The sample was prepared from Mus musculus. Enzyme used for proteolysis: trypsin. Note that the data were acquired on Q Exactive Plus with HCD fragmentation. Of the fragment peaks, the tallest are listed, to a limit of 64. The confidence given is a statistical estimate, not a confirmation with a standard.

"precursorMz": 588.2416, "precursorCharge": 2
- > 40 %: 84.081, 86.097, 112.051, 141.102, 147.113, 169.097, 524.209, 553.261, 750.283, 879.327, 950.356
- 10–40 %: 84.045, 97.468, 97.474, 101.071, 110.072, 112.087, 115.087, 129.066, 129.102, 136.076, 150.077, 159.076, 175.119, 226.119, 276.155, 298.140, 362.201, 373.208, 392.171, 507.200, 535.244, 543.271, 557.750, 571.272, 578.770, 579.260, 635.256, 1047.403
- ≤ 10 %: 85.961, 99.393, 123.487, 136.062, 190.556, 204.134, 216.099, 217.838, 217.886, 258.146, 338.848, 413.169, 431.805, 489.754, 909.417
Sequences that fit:
- GAPAEDQDC[Carbamidomethyl]GR 0.99
Formula: C44H70N16O20S
Error: +1.1 ppm
Share of listed intensity explained: 42%
Bond coverage: 8 of 10
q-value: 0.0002
Taxon: Mus musculus
Measured neutral mass: 1174.469 Da
Residues the ladder does not order: G1-A2, C9-G10
Fragment ions: 175.119: y1; 392.171: y3; 507.200: y4; 635.256: y5; 750.283: y6; 879.327: y7; 950.356: y8; 1047.403: y9; 524.209: y9(2+); 129.066: b2; 226.119: b3; 101.071: a2; 298.140: int. PAE; 413.169: int. PAED; 84.045: imm E-H2O; 112.087: imm R-NH3